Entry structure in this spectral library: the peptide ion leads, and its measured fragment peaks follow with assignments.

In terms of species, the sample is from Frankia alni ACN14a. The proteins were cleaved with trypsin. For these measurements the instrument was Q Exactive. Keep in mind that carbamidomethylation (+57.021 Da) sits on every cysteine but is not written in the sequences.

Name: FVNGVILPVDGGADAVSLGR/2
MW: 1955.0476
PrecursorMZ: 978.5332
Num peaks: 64
157.134 1
169.134 1
172.072 3 internal NG
175.119 3 y1+
219.149 5 a2+
226.119 2
227.175 1 internal IL
232.140 2 y2+
243.146 3
247.143 4 b2+
261.160 2
270.181 2 internal GVI
271.140 17 internal VNG
299.136 2
301.191 2
319.141 2
325.187 4
353.182 3
361.187 3 b3+
367.197 3
370.210 2 internal VNGV
373.187 2
384.224 7 internal NGVI
401.181 3 b4-NH3+
418.208 13 b4+
432.260 4 y4+
438.271 2
466.267 2
472.256 5
480.282 3
486.270 3
489.282 9 a5+
497.310 2
500.250 5 b5-NH3+
514.266 5
517.277 9 b5+
531.291 4
568.306 1
585.340 6 y6-NH3+
599.358 1
602.363 18 y6+
607.313 4 y13++
613.335 6 b6-NH3+
627.351 4
630.361 6 b6+
644.381 3
663.855 1 y14++
698.430 3
717.390 2 y7+
726.423 3 b7-NH3+
743.452 2 b7+
845.442 2 y9+
902.469 25 y10+
1017.497 7 y11+
1116.570 3 y12+
1142.582 5
1195.610 3 y13-H2O+
1213.618 100 y13+
1308.695 2 y14-H2O+
1326.703 32 y14+
1392.727 1
1439.787 29 y15+
1538.865 1 y16+
1595.878 2 y17+
Match confidence: 99%

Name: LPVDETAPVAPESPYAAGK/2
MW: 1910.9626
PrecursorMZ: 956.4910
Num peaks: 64
169.134 11 internal PV-CO
175.119 9
183.149 10 a2+
197.129 9 internal PV
204.134 10 y2+
211.144 21 b2+
268.166 7 internal APV
275.172 12 y3+
310.213 6 b3+
312.155 29 internal PVD
314.135 5 internal PES
328.116 2 internal DET-H2O
332.162 4 internal PYA
346.125 4 internal DET
346.207 8 y4+
399.151 8
403.198 4 internal PYAA
413.205 4
417.163 4 internal DETA
425.239 16 b4+
441.197 29 internal PVDE
524.236 15
526.288 8 a5+
542.246 9 internal PVDET
554.279 12 b5+
574.255 2 internal PESPY
580.302 4
581.296 4 internal PVAPES
585.293 4 y12-NH3++
595.273 22
606.325 33 y6+
613.282 23 internal PVDETA
628.418 4
637.319 10 b6-H2O+
645.287 7 internal PESPYA
655.330 9 b6+
681.358 4
693.355 16 y7+
698.375 8 a7+
708.356 11 b7-H2O+
716.329 6
726.367 13 b7+
787.373 3
809.407 3
823.412 3 b8+
841.411 3
901.451 4 y9-H2O+
912.457 6
919.452 61 y9+
921.474 5
922.495 5 b9+
939.546 2
983.490 6
990.488 31 y10+
993.515 6 b10+
994.534 4
1089.562 7 y11+
1186.612 100 y12+
1257.643 19 y13+
1259.671 4
1358.693 11 y14+
1487.749 4 y15+
1602.781 7 y16+
1701.858 4
Match confidence: 99%

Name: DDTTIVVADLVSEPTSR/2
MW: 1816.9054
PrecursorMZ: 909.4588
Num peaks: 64
129.102 11
136.076 14
159.092 5
169.133 6
171.113 7 internal VA
175.119 32 y1+
185.092 10
187.144 6 internal TI-CO
197.128 10 internal TI-H2O
201.123 6 internal DL-CO
213.160 7 internal IV
215.139 11 internal TI
229.117 7 internal DL
231.061 16 b2+
274.187 9
286.137 7
298.176 9
300.119 5
314.098 17 b3-H2O+
332.109 12 b3+
338.209 6
371.118 7
397.135 56
399.228 6
415.146 90 b4-H2O+
433.156 22 b4+
443.224 15 y4-NH3+
460.252 96 y4+
498.294 6
500.231 8
510.217 12
514.210 7
518.248 8 a5+
528.230 60 b5-H2O+
546.241 22 b5+
589.295 30 y5+
609.288 9
627.298 19 b6-H2O+
645.308 28 b6+
676.327 68 y6+
726.376 7
729.471 7
744.380 8 b7+
775.395 45 y7+
815.422 7 b8+
875.419 6
888.479 50 y8+
930.444 7 b9+
967.524 7
987.569 10
1003.507 57 y9+
1043.552 17
1044.535 6
1074.544 95 y10+
1132.519 9
1138.594 6
1173.613 100 y11+
1254.671 6 y12-H2O+
1272.682 99 y12+
1288.702 6
1289.691 6
1306.702 6
1378.667 5
1385.763 14 y13+
Match confidence: 99%

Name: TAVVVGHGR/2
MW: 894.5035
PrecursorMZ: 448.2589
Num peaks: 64
70.066 3
72.081 41 immonium V
73.048 10
74.061 6 a1+
84.082 3
91.058 17
92.057 3
93.055 4
98.985 2
101.071 4
110.072 5 immonium H
129.103 3
143.118 3 internal AV-CO
145.097 56 a2+
149.045 4
150.046 3
151.042 3
167.056 9
168.055 6
169.053 6
171.113 5 internal AV
171.149 25 internal VV-CO
173.092 100 b2+
175.119 11 y1+
195.088 4 internal GH
199.144 19 internal VV
208.954 3
213.614 3 y4++
215.643 3
223.062 5
225.043 3
227.139 16
232.141 6 y2+
254.150 5 b3-H2O+
263.148 17 y5++
270.182 3 internal AVV
272.160 58 b3+
312.682 11 y6++
342.020 3
343.015 4
343.235 5 a4+
344.015 6
344.979 3
353.219 4 b4-H2O+
358.068 4
359.028 4
360.028 17
361.026 31
362.027 58
362.217 12 y7++
363.023 10
369.200 7 y3+
371.228 10 b4+
391.184 3
397.737 4 y8++
409.195 4 y4-NH3+
415.037 8
426.220 60 y4+
432.089 3
508.265 4 y5-NH3+
525.289 83 y5+
607.330 3 y6-NH3+
624.358 65 y6+
723.428 17 y7+
Match confidence: 99%

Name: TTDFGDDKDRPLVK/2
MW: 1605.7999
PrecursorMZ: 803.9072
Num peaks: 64
120.081 11 immonium F
129.103 23 y1-H2O+
130.087 28 y1-NH3+
147.113 21 y1+
157.097 11
175.105 22 a2+
175.122 9
185.092 24 b2-H2O+
203.103 29 b2+
235.108 16 internal DF-CO
246.181 19 y2+
263.103 10 internal DF
272.172 18
300.118 40 b3-H2O+
318.129 52 b3+
435.150 6 internal DFGD
437.201 6 a4+
456.319 28 y4+
465.199 5 b4+
485.787 10 y8++
571.811 17 y10++
572.300 20
612.313 5
612.419 49 y5+
629.805 5
636.346 6 y11-H2O++
636.844 6 y11-H2O++ 13C
638.818 5
645.346 100 y11++
667.319 16
681.321 24 b12++
687.835 6
693.847 5 y12-H2O++
702.861 53 y12++
716.350 6
716.854 14
727.445 29 y6+
730.862 29 b13++
739.864 21
744.872 5 y13-NH3++
750.382 6
753.386 26 y13++
772.896 11
777.368 6
778.359 5
781.892 16
786.402 7
794.900 47 parent-H2O++
795.888 14
855.541 44 y7+
865.411 13
970.570 40 y8+
995.393 18 b9+
1020.492 7
1021.502 15
1085.600 19 y9+
1124.606 5 y10-H2O+
1142.619 61 y10+
1143.600 31
1151.499 14 b10+
1258.613 6
1289.690 21 y11+
1404.696 24 y12+
1460.684 5
Match confidence: 99%